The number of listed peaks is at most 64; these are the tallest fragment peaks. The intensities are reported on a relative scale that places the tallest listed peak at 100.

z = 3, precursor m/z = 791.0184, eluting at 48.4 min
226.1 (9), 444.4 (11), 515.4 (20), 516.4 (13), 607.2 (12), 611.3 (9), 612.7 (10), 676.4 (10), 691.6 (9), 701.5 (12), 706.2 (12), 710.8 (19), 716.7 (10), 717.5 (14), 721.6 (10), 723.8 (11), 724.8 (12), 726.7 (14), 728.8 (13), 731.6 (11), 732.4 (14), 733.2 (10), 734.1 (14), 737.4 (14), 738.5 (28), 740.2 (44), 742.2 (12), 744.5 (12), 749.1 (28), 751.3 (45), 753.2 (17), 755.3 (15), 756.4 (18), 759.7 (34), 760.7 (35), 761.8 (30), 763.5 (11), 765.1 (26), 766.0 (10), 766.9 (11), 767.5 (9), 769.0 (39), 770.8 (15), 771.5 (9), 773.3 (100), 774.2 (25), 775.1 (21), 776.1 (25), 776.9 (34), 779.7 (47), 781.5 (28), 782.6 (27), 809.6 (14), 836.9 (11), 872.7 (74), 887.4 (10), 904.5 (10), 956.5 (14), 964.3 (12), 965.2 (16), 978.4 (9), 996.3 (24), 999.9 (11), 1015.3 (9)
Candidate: unassigned
Precursor neutral mass: 2370.033 Da

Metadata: Taxon: Canis lupus familiaris. Recorded for this sample: treatment: GST-galectin 8 pull-down; extract: apical biotinylation and two-step affinity purification. Cleavage enzyme: trypsin. The peptide ions were fragmented by CID; the mass spectrometer was LTQ Orbitrap Elite. Fragments were measured at unit resolution, so match them within 0.5 m/z.